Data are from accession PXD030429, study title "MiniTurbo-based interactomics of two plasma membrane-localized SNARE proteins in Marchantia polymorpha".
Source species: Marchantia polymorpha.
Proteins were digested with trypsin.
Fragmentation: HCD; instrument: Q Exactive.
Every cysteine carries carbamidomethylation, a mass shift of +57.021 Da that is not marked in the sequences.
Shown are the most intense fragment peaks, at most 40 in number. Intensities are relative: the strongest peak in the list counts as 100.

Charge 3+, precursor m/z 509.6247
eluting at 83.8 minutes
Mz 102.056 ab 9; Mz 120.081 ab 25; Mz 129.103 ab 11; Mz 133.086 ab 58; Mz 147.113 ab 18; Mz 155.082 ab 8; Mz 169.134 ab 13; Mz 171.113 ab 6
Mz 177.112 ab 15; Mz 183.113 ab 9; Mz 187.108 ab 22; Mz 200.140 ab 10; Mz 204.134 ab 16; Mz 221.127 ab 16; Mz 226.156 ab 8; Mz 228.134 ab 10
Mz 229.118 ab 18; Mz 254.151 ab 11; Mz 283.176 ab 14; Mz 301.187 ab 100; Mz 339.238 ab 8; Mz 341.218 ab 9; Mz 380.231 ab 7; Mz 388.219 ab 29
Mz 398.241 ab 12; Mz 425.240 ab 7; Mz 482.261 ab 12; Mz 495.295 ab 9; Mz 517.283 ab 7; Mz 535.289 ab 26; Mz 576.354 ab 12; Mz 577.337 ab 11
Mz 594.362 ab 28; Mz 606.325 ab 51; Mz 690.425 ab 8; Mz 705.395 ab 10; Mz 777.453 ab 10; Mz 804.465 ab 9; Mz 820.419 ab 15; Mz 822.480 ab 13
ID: QVIGPVLDVAFSPGK - 99%
Modifications: none; Bond coverage: 13 of 14; Order not shown by the fragments: Q1-V2
Labelled peaks: imm(F) at 120.081; y1-H2O at 129.103; y1 at 147.113; int. GP at 155.082; int. IG at 171.113; y2-NH3 at 187.108; a2 at 200.140; y2 at 204.134; b2 at 228.134; int. LD at 229.118; int. GPV at 254.151; y3-H2O at 283.176; y3 at 301.187; b3 at 341.218; b4-H2O at 380.231; y4 at 388.219; b4 at 398.241; int. PVLD at 425.240; b5 at 495.295; y5-H2O at 517.283; y5 at 535.289; b6-H2O at 576.354; b6-NH3 at 577.337; b6 at 594.362; y6 at 606.325; b7-NH3 at 690.425; y7 at 705.395; b8-H2O at 804.465; y8 at 820.419; b8 at 822.480